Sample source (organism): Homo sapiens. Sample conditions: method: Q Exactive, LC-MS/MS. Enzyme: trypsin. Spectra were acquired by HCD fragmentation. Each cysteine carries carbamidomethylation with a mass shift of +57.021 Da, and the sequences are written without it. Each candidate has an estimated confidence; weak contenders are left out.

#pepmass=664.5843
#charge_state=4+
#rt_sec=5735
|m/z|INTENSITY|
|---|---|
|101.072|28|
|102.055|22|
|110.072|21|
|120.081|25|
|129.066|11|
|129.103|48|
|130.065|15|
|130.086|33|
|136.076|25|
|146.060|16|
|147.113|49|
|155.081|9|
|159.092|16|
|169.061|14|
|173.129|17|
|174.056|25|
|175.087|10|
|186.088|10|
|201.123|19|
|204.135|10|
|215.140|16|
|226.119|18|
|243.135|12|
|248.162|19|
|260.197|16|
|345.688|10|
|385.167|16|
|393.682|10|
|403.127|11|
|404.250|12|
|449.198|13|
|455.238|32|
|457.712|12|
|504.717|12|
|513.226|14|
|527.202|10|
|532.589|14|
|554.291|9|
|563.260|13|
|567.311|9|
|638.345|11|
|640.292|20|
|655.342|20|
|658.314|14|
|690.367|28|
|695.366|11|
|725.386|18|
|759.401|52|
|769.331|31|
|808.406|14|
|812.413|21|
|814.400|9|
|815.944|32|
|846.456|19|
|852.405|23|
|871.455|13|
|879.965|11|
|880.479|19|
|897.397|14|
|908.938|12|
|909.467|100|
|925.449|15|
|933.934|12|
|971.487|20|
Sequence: M[+15.9949]QHNLEQQIQARNTTGVTEEALK (confident)
Precursor error: -0.1 ppm
Bonds covered: 11 of 22
Protein match: Spectrin alpha chain, non-erythrocytic 1 (SPTAN1, Q13813)
Location: 2304-2326
Taxon: Homo sapiens
Measured neutral mass: 2654.308 Da
Annotation: 101.072 immonium Q | 102.055 immonium E | 110.072 immonium H | 129.103 y1-H2O | 130.086 y1-NH3 | 147.113 y1 | 260.197 y2 | 345.688 y6++ | 385.167 b6++ | 449.198 b7++ | 504.717 b8-NH3++ | 513.226 b8++ | 527.202 b4 | 640.292 b5 | 690.367 y6 | 695.366 y13++ | 759.401 y14++ | 769.331 b6 | 815.944 y15++ | 846.456 y8 | 871.455 y16-NH3++ | 879.965 y16++ | 897.397 b7